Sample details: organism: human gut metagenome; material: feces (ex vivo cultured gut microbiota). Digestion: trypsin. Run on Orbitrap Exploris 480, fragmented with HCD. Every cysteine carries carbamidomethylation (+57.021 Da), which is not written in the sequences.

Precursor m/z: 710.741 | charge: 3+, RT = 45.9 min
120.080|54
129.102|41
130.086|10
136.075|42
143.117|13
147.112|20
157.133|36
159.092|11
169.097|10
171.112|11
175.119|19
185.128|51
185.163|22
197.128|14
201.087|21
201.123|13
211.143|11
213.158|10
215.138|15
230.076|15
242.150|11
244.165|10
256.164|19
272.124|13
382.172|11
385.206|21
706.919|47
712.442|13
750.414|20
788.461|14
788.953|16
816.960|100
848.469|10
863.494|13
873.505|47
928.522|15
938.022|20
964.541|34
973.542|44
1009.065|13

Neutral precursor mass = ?
2129.201 Da, which is the difference m/z − 1.00728 multiplied by 3.

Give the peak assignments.
y1 +R at 175.119; y8 at 848.469; y13²⁺ at 706.919; y14²⁺ +Y at 788.461; y15²⁺ +G at 816.960; y16²⁺ +I at 873.505; y17²⁺ +E at 938.022; y18²⁺ +A at 973.542; y19²⁺ +A at 1009.065; b2 +LA at 185.128; b3 +A at 256.164; b4 +E at 385.206; b9 at 928.522; y18-H2O²⁺ at 964.541; a2 at 157.133; IG-CO internal at 143.117; IG internal at 171.112; LV-CO internal at 185.163; AE internal at 201.087; PL internal at 211.143; LV internal at 213.158; AAE internal at 272.124; imm(Y) at 136.075

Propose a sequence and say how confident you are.
LAAEIGYPLVVRPSYVLGGR [confident]

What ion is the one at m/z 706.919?
It is y13²⁺ at m/z 706.919: the last 13 residues (PLVVRPSYVLGGR), charge 2+.

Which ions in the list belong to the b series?
b2, b3, b4 and b9.

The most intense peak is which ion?
What appears at m/z 816.960 is y15²⁺, namely the last 15 residues (GYPLVVRPSYVLGGR), charge 2+.